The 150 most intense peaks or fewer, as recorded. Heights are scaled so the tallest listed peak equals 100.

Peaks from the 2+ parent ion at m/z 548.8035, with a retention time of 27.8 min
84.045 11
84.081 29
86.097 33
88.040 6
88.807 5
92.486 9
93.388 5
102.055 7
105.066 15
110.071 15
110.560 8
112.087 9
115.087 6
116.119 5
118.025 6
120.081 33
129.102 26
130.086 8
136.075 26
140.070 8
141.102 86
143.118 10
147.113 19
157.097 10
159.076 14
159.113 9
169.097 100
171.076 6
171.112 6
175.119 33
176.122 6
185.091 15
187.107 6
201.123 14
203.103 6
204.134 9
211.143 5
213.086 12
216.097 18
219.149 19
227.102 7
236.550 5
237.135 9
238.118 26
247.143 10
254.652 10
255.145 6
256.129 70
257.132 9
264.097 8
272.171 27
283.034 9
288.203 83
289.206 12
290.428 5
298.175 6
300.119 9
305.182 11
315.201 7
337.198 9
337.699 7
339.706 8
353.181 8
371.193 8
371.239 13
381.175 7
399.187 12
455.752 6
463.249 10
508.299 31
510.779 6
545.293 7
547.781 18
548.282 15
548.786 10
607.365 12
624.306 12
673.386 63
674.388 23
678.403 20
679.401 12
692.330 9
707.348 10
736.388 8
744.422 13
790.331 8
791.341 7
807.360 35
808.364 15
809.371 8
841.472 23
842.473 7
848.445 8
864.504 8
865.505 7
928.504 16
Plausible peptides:
* PASPAPLSATGK | 0.99
Modifications: none
Formula: C48H81N13O16
Error: +0.0 ppm
Share of listed intensity explained: 42%
Cleavages seen: 8 of 11
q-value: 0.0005
From protein: Zgc:158868 (zgc:158868, A0A671Y4L5)
Taxon: Sparus aurata
Order not shown by the fragments: P1-A2, P6-L7, S8-A9
Interpreted peaks: imm(K-NH3) (84.081); imm(L/I) (86.097); y1-H2O (129.102); y1-NH3 (130.086); a2 (141.102); y1 (147.113); b2 (169.097); y2-NH3 (187.107); y2 (204.134); b3-H2O (238.118); b3 (256.129); b3 M+1 (257.132); internal PLS (298.175); y3 (305.182); y7 2+ (337.198); y7 2+ M+1 (337.699); b4 (353.181); y10-H2O 2+ (455.752); y5 (463.249); y7 (673.386); y7 M+1 (674.388); y8 (744.422); y9 (841.472); y9 M+1 (842.473); y10 (928.504)

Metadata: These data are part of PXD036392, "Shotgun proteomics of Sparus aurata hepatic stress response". Biological source: Sparus aurata. Sample details: material: liver; trial: hypoxia; time: 48 h. The peptides come from proteins digested with trypsin. MS instrument: Q Exactive.